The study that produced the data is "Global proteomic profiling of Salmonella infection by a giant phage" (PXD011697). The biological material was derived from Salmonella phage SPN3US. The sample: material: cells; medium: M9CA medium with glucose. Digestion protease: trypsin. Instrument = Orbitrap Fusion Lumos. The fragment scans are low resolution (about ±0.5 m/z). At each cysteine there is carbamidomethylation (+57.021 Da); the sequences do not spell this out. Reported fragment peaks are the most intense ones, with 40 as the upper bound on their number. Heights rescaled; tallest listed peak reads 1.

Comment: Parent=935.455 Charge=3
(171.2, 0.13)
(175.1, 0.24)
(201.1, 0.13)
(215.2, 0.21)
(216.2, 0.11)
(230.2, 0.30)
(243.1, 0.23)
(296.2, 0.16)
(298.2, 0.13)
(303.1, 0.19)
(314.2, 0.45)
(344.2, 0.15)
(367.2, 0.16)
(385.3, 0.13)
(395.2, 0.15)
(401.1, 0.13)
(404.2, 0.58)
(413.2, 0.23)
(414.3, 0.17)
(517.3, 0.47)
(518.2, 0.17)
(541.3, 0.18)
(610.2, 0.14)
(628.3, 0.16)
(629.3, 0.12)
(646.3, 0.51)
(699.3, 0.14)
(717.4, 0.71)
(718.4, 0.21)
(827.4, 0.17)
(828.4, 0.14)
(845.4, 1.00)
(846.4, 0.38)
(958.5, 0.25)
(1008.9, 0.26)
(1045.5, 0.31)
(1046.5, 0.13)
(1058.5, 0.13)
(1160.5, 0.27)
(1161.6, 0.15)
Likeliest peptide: unknown
Observed mass: 2803.343 Da